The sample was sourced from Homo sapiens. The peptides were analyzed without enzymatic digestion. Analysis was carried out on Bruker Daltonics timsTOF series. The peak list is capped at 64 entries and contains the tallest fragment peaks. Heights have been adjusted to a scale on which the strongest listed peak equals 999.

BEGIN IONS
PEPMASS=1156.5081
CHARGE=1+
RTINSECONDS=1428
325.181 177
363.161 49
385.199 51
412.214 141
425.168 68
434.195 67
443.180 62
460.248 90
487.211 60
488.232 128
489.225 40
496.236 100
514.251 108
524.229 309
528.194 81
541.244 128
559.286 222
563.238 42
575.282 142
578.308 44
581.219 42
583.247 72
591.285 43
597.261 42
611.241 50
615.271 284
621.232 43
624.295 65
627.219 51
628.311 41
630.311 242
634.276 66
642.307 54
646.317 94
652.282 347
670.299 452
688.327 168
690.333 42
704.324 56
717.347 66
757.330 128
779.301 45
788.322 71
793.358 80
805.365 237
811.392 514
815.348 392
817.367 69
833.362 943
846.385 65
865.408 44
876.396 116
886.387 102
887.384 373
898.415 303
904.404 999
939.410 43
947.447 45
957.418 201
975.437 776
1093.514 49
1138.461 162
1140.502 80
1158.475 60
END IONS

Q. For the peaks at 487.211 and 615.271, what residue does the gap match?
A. They sit 128.060 apart, and that matches glutamine (Q) (residue mass 128.059).

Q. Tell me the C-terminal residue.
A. Tyrosine (Y).

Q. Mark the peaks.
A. 325.18 [internal PVQ], 363.16 [internal QYA], 412.21 [internal SPVQ], 434.20 [internal QYAA], 443.18 [b4], 487.21 [y4], 524.23 [b5-18], 559.29 [internal PVQYA], 615.27 [y5], 630.31 [internal PVQYAA], 642.31 [a6], 652.28 [b6-18], 670.30 [b6], 805.37 [a7], 811.39 [y7], 815.35 [b7-18], 833.36 [b7], 876.40 [a8], 886.39 [b8-18], 887.38 [b8-17], 898.42 [y8], 904.40 [b8], 947.45 [a9], 957.42 [b9-18], 975.44 [b9]

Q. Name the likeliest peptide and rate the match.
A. EESPVQYAAY
Confidence: 99%

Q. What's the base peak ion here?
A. m/z 904.404 corresponds to b8, i.e. the first 8 residues (EESPVQYA), charge 1+.

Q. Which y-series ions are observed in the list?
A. y4, y5, y7 and y8.

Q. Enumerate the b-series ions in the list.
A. b4, b6, b7, b8 and b9.